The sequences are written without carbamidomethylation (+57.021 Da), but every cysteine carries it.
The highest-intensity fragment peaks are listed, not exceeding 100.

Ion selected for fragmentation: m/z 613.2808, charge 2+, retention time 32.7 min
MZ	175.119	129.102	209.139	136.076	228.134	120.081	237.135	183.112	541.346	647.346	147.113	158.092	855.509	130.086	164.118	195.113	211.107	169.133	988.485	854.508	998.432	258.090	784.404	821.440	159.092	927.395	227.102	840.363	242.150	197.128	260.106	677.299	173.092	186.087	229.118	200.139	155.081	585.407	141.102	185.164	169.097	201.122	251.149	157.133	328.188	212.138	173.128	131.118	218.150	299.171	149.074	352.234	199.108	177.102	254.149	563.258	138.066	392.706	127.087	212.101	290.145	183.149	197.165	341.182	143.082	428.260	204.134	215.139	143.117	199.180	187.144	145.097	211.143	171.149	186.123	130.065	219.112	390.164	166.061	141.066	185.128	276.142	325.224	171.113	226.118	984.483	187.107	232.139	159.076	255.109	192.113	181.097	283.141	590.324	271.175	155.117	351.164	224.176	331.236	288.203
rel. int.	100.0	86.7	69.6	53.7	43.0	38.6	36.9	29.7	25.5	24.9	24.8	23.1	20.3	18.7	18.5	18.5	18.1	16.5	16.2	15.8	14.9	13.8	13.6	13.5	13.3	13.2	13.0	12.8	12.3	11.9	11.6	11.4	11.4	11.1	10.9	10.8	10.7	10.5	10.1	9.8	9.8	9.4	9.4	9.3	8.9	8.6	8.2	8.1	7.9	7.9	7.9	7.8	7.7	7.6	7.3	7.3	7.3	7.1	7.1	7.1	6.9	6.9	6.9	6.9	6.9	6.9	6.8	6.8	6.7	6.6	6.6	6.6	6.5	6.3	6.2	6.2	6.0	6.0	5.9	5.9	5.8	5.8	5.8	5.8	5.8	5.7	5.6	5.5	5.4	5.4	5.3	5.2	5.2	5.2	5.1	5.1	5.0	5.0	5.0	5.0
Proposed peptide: LNASYNCLDR
Estimated confidence: very strong
Modifications: only the fixed ones
Calculated mass: 1224.5557 Da
Precursor mass error: -7.1 ppm
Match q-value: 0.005
From protein: Acetyl-coenzyme A synthetase (acs, A0A6A7RRR3)
Position in protein: 77-86
Specificity: one end was not made by the enzyme
Order not fixed by the main ion series: L1-N2, C7-L8
Labelled peaks: 175.119 = y1, 136.076 = immonium Y, 228.134 = b2, 158.092 = y1-NH3, 211.107 = b2-NH3, 998.432 = y8, 927.395 = y7, 840.363 = y6, 677.299 = y5, 200.139 = a2, 299.171 = b3, 563.258 = y4, 290.145 = y2, 271.175 = a3

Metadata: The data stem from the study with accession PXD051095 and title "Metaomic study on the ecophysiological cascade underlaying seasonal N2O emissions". Recorded for this sample: organism: wastewater treatment plant microbial community; extract: total protein, tryptic peptides. The enzyme used for digestion was trypsin. Acquired on Q Exactive Plus with HCD.